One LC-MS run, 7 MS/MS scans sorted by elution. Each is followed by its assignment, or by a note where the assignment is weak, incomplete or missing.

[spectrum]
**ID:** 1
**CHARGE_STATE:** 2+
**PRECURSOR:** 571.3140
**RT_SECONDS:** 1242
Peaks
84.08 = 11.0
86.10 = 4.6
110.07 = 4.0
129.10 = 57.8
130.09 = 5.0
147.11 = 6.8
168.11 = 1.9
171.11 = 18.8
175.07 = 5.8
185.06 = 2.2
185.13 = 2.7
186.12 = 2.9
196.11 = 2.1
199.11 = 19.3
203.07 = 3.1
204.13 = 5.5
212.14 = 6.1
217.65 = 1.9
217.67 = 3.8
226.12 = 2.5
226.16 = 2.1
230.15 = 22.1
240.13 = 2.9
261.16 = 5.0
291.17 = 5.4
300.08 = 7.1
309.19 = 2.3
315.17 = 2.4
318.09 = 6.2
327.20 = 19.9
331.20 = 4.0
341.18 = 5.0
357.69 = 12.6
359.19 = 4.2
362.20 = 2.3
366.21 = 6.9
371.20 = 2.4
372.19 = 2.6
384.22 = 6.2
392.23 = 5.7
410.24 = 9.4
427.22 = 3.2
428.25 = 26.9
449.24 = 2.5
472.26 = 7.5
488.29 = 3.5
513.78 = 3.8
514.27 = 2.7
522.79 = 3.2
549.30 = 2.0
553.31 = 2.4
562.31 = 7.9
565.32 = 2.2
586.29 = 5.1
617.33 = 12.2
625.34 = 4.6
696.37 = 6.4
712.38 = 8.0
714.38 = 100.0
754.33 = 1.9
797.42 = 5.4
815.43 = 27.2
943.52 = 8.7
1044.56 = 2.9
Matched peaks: y1 +K (147.11) | y2 +G (204.13) | y7 (815.43) | y9 +KT (1044.56) | y9²⁺ (522.79) | b2 +PK (226.16) | b3 +T (327.20) | y1-H2O (129.10) | y1-NH3 (130.09) | y2-H2O (186.12) | y7-H2O (797.42) | y9-H2O²⁺ (513.78) | y9-NH3²⁺ (514.27) | b3-H2O (309.19) | precursor-H2O²⁺ (562.31) | Imm-K-NH3 (84.08)
Ranked matches:
1. PKTEEQPKGK [about even, 40%]
2. KPTEEQPKGK [less likely, 35%]
3. something unlisted [less likely, 25%]
Precursor neutral mass: 1140.613 Da
Probable second peptide in the scan: DSDLSHVQNK (2+, m/z 571.78): b2 (203.07) | y2 (261.16) | b3 (318.09) | y4 (488.29) | y5 (625.34) | y6 (712.38) | b7 (754.33)

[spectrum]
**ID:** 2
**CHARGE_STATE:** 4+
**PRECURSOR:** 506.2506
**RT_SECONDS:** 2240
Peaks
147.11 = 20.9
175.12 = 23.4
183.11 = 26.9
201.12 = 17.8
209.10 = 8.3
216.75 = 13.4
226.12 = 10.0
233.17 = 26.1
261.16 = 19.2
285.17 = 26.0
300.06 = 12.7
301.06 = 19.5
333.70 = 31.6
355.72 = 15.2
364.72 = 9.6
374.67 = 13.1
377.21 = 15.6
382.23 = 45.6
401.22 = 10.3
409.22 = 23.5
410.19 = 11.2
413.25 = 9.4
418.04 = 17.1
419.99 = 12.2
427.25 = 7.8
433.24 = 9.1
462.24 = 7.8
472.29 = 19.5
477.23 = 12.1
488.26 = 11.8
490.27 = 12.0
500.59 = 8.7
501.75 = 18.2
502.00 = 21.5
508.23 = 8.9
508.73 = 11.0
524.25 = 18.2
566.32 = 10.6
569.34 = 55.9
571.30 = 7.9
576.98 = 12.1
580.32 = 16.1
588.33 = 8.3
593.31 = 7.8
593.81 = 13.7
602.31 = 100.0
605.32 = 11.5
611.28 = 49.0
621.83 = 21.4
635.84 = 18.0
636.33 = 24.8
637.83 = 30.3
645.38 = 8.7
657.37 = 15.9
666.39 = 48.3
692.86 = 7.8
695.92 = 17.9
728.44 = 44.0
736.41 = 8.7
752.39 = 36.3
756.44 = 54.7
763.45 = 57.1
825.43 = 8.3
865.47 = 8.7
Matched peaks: y1 +R (175.12) | y3 +YA (409.22) | y4 +D (524.25) | y5 +S (611.28) | y6²⁺ +H (374.67) | y7²⁺ +A (410.19) | b10²⁺ (602.31) | b11²⁺ +A (637.83) | b10-H2O²⁺ (593.31) | precursor-H2O⁴⁺ (501.75) | precursor-NH3⁴⁺ (502.00)
Ranked matches:
1. SSLDYRRLPDAHSDYAR [highly likely, 90%]
PTMs: none
Protein match: RNA-binding protein 14 (Rbm14, Q8C2Q3)
Precursor neutral mass: 2020.973 Da

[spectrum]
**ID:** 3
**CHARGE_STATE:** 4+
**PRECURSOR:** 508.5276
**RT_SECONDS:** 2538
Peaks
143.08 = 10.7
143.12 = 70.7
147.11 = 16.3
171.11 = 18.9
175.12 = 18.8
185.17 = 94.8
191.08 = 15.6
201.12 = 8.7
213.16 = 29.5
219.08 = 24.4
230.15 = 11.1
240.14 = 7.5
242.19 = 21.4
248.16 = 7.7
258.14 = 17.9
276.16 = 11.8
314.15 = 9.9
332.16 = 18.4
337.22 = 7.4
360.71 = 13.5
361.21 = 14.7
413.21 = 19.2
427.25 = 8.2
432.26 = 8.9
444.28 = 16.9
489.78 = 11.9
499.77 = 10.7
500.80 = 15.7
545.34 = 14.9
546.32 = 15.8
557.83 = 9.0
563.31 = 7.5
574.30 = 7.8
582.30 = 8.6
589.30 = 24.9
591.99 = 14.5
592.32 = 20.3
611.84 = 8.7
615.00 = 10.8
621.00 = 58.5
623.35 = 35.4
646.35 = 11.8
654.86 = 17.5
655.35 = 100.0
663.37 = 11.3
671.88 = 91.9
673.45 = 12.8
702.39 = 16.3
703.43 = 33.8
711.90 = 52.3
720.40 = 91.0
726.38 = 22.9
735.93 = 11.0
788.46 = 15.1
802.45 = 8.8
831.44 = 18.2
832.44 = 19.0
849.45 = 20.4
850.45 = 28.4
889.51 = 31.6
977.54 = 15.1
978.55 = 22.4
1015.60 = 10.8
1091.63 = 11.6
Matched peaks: y1 +R (175.12) | y3 +KE (432.26) | y4 +L (545.34) | y5²⁺ +K (337.22) | y6 +D (788.46) | y9²⁺ +VNL (557.83) | y10²⁺ +M (623.35) | y11²⁺ +P (671.88) | y12²⁺ +K (735.93) | y15³⁺ +SDT (591.99) | y16³⁺ +S (621.00) | b2 +GL (171.11) | b3 +S (258.14) | y11-NH3²⁺ (663.37) | b3-H2O (240.14) | a2 (143.12) | a3 (230.15) | y15³⁺ 13C (592.32)
Ranked matches:
1. GLSSDTKPMVNLDKLKER [almost certain, 99%]
PTMs: none
Protein match: SAP domain-containing ribonucleoprotein (Sarnp, Q9D1J3)
Precursor neutral mass: 2030.081 Da
Probable second peptide in the scan: VLSMLKEPPLHEK (3+, m/z 507.62): y1 (147.11) | b2 (213.16) | y2 (276.16) | y3 (413.21) | y6 (720.40) | y7 (849.45) | y8 (977.54)

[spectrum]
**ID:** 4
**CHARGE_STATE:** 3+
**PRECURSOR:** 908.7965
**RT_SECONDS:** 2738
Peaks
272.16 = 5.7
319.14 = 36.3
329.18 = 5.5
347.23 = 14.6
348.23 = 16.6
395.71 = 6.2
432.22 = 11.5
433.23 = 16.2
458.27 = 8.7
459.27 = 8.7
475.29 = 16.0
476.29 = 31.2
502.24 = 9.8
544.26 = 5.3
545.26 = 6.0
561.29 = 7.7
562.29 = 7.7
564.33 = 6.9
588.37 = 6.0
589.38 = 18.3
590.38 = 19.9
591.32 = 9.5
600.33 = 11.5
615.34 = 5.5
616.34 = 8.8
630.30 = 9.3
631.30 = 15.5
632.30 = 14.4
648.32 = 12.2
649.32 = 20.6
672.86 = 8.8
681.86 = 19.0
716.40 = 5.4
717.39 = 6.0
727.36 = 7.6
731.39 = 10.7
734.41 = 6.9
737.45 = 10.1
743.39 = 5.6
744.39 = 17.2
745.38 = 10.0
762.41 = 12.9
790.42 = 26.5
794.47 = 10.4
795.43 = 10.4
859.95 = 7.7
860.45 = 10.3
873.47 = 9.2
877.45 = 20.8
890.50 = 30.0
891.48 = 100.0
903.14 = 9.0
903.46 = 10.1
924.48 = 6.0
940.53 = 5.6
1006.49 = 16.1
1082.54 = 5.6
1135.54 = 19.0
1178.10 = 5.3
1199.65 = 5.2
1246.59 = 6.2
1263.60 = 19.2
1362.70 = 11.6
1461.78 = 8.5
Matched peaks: y5 (564.33) | y7 +PE (790.42) | y7²⁺ (395.71) | y8 +S (877.45) | y9 +E (1006.49) | y10 +E (1135.54) | y11 +Q (1263.60) | y11²⁺ (632.30) | b3 +SAL (272.16) | b8 (940.53) | b11 +TGT (1199.65) | b11²⁺ (600.33) | b12 +Y (1362.70) | b12²⁺ (681.86) | b13 +V (1461.78) | b13²⁺ (731.39) | b14²⁺ +Q (795.43) | b15²⁺ +E (859.95) | b16²⁺ +E (924.48) | b11-H2O²⁺ (591.32) | b12-H2O²⁺ (672.86) | b15²⁺ 13C (860.45)
Ranked matches:
1. SALVHRYLTGTYVQEESPEGGRFK [highly likely, 90%]
PTMs: none
Precursor neutral mass: 2723.368 Da

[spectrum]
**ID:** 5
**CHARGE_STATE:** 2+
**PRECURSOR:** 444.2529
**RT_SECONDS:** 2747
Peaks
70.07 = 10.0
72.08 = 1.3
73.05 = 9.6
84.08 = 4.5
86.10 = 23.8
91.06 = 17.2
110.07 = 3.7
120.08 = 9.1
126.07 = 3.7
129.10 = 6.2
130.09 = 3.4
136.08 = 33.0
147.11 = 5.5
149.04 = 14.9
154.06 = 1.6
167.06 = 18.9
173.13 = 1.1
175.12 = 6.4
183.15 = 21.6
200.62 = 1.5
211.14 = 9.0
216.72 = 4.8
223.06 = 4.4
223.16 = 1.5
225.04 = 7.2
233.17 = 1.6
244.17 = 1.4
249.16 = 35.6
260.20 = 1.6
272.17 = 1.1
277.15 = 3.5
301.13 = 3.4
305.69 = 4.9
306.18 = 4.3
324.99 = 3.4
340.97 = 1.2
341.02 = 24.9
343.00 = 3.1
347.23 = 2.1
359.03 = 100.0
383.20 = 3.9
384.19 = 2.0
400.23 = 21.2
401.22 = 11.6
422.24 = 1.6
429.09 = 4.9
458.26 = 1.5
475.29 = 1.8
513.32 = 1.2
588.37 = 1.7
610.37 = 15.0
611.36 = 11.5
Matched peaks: y1 +K (147.11) | y2 +P (244.17) | y6 (611.36) | y6²⁺ (306.18) | b2 +YL (277.15) | y1-H2O (129.10) | y1-NH3 (130.09) | a2 (249.16) | Imm-P (70.07) | Imm-V (72.08) | Imm-K-NH3 (84.08) | Imm-L/I (86.10) | Imm-Y (136.08)
Ranked matches:
1. YLPGVNPK [highly likely, 85%]
2. something unlisted [less likely, 15%]
PTMs: none
Protein match: Serine/threonine-protein kinase MAK (Mak, Q04859)
Precursor neutral mass: 886.491 Da

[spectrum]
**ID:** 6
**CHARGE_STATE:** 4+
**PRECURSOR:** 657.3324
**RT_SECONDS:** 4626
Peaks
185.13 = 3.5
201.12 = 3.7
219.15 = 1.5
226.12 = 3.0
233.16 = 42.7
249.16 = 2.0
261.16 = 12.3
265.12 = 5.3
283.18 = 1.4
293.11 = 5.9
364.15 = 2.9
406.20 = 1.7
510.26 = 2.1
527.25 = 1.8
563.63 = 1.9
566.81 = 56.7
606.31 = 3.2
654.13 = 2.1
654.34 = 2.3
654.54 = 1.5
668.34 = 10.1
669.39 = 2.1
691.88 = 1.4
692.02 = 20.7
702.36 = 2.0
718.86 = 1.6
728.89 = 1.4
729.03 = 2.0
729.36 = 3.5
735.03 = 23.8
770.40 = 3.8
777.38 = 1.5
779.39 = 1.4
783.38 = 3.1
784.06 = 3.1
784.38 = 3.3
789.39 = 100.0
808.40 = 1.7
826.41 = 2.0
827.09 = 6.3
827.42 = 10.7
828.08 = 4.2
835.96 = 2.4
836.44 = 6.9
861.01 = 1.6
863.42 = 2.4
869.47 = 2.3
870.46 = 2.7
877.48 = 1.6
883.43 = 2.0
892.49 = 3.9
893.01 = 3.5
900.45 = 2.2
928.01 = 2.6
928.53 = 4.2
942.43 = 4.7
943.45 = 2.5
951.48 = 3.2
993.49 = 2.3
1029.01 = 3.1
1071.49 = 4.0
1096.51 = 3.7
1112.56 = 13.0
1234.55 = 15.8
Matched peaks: y8 (863.42) | y9²⁺ +R (510.26) | y10²⁺ +L (566.81) | y12²⁺ +RD (702.36) | y15³⁺ +GVE (563.63) | y16³⁺ +Q (606.31) | y17³⁺ +W (668.34) | y18³⁺ +A (692.02) | y19³⁺ +E (735.03) | y20³⁺ +Y (789.39) | y21³⁺ +I (827.09) | b2 +FI (261.16) | y16-NH3²⁺ (900.45) | y17-NH3²⁺ (993.49) | y18-NH3²⁺ (1029.01) | a2 (233.16) | int LS (201.12) | int YE-CO (265.12) | int YE (293.11) | int YEA (364.15) | int IYE (406.20) | y21³⁺ 13C (827.42)
Ranked matches:
1. FIYEAWQGVERDLRSQLSSGER [highly likely, 95%]
PTMs: none
Protein match: Mapk-regulated corepressor-interacting protein 1 (Mcrip1, Q3UGS4)
Precursor neutral mass: 2625.300 Da

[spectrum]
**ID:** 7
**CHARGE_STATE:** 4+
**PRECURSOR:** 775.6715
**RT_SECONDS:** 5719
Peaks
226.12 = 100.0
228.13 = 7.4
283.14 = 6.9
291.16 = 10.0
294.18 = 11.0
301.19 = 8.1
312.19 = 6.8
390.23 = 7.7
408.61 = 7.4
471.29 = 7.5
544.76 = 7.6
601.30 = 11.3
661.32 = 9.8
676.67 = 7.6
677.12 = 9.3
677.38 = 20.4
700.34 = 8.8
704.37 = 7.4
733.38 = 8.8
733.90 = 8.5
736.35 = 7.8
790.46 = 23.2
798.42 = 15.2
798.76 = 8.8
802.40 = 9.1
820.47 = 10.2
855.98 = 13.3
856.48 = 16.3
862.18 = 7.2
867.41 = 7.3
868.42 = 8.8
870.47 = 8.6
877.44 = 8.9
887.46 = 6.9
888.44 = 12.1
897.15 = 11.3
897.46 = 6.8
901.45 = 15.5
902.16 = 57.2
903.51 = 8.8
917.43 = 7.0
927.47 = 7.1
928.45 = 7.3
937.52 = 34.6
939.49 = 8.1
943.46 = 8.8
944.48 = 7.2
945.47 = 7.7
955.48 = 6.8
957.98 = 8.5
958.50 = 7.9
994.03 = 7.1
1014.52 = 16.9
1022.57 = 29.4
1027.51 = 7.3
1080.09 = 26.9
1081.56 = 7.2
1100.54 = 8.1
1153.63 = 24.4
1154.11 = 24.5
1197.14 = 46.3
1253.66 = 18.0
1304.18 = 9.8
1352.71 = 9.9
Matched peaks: y3 +GSK (291.16) | y4 +V (390.23) | y7 +TSV (677.38) | y8 +L (790.46) | y15²⁺ (820.47) | y16²⁺ +A (855.98) | y17²⁺ +Y (937.52) | y19²⁺ +GI (1022.57) | y20²⁺ +D (1080.09) | y21²⁺ +F (1153.63) | y22²⁺ +S (1197.14) | y22³⁺ (798.42) | y23²⁺ +I (1253.66) | y24²⁺ +T (1304.18) | y25²⁺ +P (1352.71) | y25³⁺ (902.16) | y5-H2O (471.29) | int PQ (226.12) | int PTI-H2O (294.18) | int PTI (312.19) | int PTISFD (661.32) | y16²⁺ 13C (856.48)
Ranked matches:
1. GLPQPTISFDGIYANVRMVHILTSVVGSK [almost certain, 99%]
PTMs: none
Protein match: Ataxin-2 (Atxn2, O70305)
Precursor neutral mass: 3098.657 Da

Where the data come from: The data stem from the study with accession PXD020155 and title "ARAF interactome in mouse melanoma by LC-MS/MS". Organism(s): Mus musculus. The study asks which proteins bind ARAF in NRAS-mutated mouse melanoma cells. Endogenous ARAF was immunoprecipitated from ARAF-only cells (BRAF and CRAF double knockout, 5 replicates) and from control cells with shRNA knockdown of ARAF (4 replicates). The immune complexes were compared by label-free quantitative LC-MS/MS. Experimental condition: strain: NRAS-mutated mouse melanoma cells; material: cultured melanoma cells; medium: HAM F-12 with 10% fetal bovine serum; extract: anti-ARAF immunoprecipitation, on-bead tryptic digest. The digestion used trypsin. Measured on Q Exactive HF-X (HCD).